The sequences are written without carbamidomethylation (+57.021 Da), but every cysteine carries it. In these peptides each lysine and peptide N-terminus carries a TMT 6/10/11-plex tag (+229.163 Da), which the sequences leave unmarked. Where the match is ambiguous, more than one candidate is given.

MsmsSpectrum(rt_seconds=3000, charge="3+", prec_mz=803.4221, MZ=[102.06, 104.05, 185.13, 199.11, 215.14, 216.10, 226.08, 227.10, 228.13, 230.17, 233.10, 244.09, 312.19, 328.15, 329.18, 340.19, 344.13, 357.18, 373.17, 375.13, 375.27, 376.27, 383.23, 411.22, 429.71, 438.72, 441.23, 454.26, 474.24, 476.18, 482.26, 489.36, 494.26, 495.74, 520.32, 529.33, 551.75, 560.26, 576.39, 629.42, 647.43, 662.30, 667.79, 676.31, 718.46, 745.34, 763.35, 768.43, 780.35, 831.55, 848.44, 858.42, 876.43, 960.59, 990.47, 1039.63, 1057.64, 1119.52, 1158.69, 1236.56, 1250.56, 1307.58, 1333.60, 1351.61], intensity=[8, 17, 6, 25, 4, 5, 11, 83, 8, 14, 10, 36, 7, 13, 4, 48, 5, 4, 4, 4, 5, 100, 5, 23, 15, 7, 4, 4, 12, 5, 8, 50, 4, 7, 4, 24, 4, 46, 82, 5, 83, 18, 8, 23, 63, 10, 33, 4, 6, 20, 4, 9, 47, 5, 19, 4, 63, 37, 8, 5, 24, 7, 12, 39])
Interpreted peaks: y1 (376.27), y2 (489.36), y3 (576.39), y4 (647.43), y5 (718.46), y6 (831.55), y7 (960.59), y8 (1057.64), y8^2+ (529.33), y9 (1158.69), b2 (474.24), b4 (662.30), b5 (763.35), b6 (876.43), b7 (990.47), b8 (1119.52), b9 (1250.56), b10 (1351.61), y4-18 (629.42), y8-18 (1039.63), y8-18^2+ (520.32), b5-18 (745.34), b6-18 (858.42), b10-18 (1333.60), a6 (848.44), internal LA (185.13), internal TP (199.11), internal TI (215.14), internal NE-28 (216.10), internal NE-18 (226.08), internal PE (227.10), internal IN (228.13), internal MT (233.10), internal NE (244.09), internal TPE (328.15), internal TIN (329.18), internal PEL (340.19), internal INE (357.18), internal NEM (375.13), internal PELA (411.22), internal TPEL (441.23), internal NEMT (476.18), internal PELAA (482.26), imm E (102.06), imm M (104.05), whole tag (230.17)
Call: EN(+0.98)GMTINEMTPELAASLK (prob. 0.98)
Mods: deamidation on N2 | Intensity explained: 87% | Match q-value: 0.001 | From protein: ABC transporter substrate-binding protein (DQK91_16210, A0A6P1ZEA1) | Neutral mass: 2407.244 Da | Residues the ladder does not order: E1-N2, G3-M4

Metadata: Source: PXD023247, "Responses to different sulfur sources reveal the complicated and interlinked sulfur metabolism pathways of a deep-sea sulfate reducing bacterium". The sample was taken from Oceanidesulfovibrio marinus. Conditions of this sample: run type: fraction series; strain: CS1; material: cells. The peptides result from digestion with trypsin. Instrument: Q Exactive Plus; fragmentation: HCD.